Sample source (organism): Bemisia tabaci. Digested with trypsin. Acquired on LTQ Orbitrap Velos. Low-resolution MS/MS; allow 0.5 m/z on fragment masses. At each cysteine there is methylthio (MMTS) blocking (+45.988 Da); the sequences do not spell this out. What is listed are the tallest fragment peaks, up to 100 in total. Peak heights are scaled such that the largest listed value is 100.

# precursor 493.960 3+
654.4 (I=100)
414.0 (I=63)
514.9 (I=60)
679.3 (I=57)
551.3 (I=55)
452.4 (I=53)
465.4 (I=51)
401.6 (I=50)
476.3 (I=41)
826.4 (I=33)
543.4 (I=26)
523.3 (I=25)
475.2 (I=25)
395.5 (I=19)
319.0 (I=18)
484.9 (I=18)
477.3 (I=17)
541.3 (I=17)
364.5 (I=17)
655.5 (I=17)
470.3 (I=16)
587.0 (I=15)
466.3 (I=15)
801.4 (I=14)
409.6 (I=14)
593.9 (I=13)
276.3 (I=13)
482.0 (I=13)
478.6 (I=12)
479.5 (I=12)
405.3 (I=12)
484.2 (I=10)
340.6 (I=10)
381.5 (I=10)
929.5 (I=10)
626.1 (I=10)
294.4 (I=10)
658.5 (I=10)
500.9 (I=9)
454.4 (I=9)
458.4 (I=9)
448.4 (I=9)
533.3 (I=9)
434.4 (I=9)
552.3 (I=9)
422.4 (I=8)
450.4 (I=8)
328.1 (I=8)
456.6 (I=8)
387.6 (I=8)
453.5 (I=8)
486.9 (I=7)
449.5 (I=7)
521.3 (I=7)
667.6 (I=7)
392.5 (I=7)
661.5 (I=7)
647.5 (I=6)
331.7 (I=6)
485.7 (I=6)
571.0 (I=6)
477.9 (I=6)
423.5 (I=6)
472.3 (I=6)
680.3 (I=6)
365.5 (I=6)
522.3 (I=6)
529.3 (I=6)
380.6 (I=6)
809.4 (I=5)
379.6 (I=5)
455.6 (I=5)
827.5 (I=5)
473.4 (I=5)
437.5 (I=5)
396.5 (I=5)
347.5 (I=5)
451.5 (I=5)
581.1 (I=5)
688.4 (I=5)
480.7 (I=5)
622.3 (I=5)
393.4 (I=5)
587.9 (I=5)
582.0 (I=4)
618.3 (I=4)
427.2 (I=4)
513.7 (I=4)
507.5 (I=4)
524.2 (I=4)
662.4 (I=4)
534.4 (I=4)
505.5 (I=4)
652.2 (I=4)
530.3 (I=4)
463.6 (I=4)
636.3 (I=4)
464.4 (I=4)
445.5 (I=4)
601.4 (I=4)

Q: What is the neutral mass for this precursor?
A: It comes to 1478.858 Da, via (m/z − 1.00728) × 3.

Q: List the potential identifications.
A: RAIISLFQVGTFK
Confidence: confident

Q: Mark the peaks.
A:
mz,ion
401.6,b7++
414.0,y7++
452.4,y4+
453.5,y4+ isotope
454.4,b4+
465.4,b8++
470.3,y8++
514.9,b9++
523.3,b5-H2O+
541.3,b5+
543.4,b10++
551.3,y5+
552.3,y5+ isotope
593.9,b11++
654.4,b6+
655.5,b6+ isotope
658.5,b12-H2O++
679.3,y6+
680.3,y6+ isotope
801.4,b7+
826.4,y7+
827.5,y7+ isotope
929.5,b8+

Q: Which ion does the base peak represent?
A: Ion b6+ is the peak at m/z 654.4: the first 6 residues (RAIISL), charge 1+.

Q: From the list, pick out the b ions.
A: b4, b5, b6, b7, b8, b9, b10 and b11.